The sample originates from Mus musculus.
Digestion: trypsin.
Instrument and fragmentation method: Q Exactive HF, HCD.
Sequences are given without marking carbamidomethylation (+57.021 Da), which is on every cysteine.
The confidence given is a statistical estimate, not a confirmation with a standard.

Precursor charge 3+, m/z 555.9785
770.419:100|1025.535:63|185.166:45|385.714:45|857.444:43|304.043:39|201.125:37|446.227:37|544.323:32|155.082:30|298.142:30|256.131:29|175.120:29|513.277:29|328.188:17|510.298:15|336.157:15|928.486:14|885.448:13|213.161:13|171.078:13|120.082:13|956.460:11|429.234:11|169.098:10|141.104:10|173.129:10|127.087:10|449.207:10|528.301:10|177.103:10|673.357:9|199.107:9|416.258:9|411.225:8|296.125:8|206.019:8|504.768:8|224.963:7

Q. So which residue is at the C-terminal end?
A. Arginine (R)

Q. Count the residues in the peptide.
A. Residues: 15.

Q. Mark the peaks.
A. 175.12 is y1+ +R, 416.26 is y3+ +IQ, 544.32 is y4+ +Q, 673.36 is y5+ +E, 770.42 is y6+ +P, 385.71 is y6++, 857.44 is y7+ +S, 429.23 is y7++, 928.49 is y8+ +A, 1025.54 is y9+ +P, 513.28 is y9++, 213.16 is b2+ +VL, 328.19 is b3+ +D, 528.30 is b5+ +IS, 504.77 is y9-NH3++, 510.30 is b5-H2O+, 185.17 is a2+, 141.10 is internal PA-CO, 169.10 is internal PA, 173.13 is internal IS-CO, 201.13 is internal IS, 256.13 is internal PAS

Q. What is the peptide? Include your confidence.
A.
- VLDISIPASPEQIQR (confident)